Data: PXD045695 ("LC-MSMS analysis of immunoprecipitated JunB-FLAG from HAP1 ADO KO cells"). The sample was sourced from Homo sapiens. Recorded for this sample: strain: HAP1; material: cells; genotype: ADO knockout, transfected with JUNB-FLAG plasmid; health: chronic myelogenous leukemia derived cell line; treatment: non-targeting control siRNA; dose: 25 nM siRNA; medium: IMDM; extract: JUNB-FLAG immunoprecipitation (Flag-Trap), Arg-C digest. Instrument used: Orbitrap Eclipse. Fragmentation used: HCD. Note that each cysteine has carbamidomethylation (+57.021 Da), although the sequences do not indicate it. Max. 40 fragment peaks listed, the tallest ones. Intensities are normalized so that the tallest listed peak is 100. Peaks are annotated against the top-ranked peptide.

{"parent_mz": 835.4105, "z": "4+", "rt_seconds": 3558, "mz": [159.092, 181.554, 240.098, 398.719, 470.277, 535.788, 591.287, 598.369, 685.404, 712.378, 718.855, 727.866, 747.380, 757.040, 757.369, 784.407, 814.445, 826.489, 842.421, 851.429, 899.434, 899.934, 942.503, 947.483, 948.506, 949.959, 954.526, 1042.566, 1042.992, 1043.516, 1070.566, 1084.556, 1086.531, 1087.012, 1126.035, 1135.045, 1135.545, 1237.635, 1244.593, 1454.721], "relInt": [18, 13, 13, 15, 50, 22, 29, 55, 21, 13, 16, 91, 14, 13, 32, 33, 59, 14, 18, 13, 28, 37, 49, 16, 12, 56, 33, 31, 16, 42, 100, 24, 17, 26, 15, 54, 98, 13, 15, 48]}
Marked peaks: {"591.29": "y6", "747.38": "y8 +GV", "947.48": "y10 +LS", "1084.56": "y11 +H", "1244.59": "y12 +C", "1454.72": "y14 +PL", "727.87": "y14²⁺", "784.41": "y15²⁺ +L", "899.43": "y17²⁺ +DD", "949.96": "y18²⁺ +T", "1042.99": "y19²⁺ +W", "1135.05": "y21²⁺ +PS", "757.04": "y21³⁺", "598.37": "b5", "685.40": "b6 +S", "814.45": "b7 +E", "942.50": "b8 +Q", "1070.57": "b9 +Q", "535.79": "b9²⁺", "718.86": "y14-H2O²⁺", "1126.04": "y21-H2O²⁺", "398.72": "b7-H2O²⁺", "1237.64": "b11-NH3", "1042.57": "a9", "159.09": "immonium W", "757.37": "y21³⁺ M+1", "899.93": "y17²⁺ M+1", "1135.55": "y21²⁺ M+1"}
Putative peptide: RSLLQSEQQPSWTDDLPLCHLSGVGSASNR
Estimated probability: 99%
Modifications: only the fixed ones
Formula: C140H224N44O49S
Calculated monoisotopic mass: 3337.6110 Da
Precursor mass error: +0.6 ppm
Share of listed intensity explained: 79%
Backbone bonds with an ion: 15 of 29
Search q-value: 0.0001